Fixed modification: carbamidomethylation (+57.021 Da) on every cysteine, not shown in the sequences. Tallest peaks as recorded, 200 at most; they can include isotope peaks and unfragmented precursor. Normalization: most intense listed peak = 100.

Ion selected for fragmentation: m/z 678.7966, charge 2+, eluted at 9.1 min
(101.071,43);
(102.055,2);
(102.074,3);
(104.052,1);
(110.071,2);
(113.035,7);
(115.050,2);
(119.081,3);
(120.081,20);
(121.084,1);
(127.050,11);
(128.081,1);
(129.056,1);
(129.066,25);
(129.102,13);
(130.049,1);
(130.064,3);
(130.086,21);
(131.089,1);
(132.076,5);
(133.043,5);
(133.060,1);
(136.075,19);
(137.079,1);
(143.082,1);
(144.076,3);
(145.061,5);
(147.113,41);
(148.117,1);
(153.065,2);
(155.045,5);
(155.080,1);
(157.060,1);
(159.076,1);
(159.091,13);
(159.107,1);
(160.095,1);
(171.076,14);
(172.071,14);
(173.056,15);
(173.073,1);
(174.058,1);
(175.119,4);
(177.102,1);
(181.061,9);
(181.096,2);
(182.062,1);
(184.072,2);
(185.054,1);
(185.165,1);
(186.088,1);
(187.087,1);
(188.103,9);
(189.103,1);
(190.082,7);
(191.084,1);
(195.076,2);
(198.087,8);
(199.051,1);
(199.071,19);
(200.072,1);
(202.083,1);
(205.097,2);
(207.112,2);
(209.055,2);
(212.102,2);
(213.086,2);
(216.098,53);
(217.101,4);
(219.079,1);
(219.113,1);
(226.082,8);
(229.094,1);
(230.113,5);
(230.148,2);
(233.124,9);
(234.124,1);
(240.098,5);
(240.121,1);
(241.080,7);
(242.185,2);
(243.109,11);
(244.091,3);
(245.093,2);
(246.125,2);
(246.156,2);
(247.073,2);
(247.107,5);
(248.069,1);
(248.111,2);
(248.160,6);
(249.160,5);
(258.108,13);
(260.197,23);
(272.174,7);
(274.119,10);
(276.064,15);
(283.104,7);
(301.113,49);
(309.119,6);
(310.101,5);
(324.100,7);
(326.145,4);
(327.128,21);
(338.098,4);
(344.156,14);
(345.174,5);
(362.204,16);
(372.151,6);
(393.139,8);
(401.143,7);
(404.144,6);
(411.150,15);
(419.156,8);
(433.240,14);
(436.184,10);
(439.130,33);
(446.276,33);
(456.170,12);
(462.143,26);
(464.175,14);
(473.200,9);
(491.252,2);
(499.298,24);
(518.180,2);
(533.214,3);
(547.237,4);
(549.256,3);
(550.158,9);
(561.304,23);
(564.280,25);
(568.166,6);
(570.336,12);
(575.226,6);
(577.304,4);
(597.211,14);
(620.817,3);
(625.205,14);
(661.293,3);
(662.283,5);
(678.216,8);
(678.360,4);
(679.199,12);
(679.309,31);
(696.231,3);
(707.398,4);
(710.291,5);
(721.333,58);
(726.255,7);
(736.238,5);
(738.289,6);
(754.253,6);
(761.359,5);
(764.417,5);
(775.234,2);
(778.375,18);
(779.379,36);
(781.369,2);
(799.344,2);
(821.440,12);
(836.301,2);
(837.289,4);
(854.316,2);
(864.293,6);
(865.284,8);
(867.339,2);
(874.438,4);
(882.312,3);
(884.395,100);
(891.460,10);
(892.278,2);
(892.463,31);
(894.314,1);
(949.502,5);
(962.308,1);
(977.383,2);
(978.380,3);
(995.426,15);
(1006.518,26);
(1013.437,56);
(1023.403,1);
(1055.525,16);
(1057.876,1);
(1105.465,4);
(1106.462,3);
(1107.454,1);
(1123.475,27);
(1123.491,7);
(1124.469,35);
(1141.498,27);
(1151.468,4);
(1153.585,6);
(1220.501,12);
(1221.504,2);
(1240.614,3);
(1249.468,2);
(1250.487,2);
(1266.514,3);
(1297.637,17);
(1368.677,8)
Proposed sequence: TNQEYCDWIK [99%]
What each peak is: 101.07 immonium Q | 102.06 immonium E | 102.07 immonium Q M+1 | 129.10 y1-H2O | 130.09 y1-NH3 | 131.09 y1-NH3 M+1 | 133.04 immonium C(cam) | 136.08 immonium Y | 137.08 immonium Y M+1 | 147.11 y1 | 148.12 y1 M+1 | 159.09 immonium W | 160.10 immonium W M+1 | 188.10 a2 | 198.09 b2-H2O | 199.07 b2-NH3 | 200.07 b2-NH3 M+1 | 216.10 b2 | 217.10 b2 M+1 | 242.19 y2-H2O | 260.20 y2 | 326.15 b3-H2O | 327.13 b3-NH3 | 344.16 b3 | 372.15 internal-NQE | 439.13 internal-YCD | 446.28 y3 | 456.17 b4-NH3 | 462.14 internal-CDW | 473.20 b4 | 561.30 y4 | 575.23 internal-CDWI | 625.21 internal-YCDW | 721.33 y5 | 884.40 y6 | 995.43 y7-H2O | 1013.44 y7 | 1123.49 y8-H2O | 1124.47 y8-NH3 | 1141.50 y8

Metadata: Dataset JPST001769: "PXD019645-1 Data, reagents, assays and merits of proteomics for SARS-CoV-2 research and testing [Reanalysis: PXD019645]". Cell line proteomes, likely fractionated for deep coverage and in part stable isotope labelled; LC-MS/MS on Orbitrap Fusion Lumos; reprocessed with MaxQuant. Proteolytic enzyme: trypsin. Mass spectrometer: Orbitrap Fusion Lumos.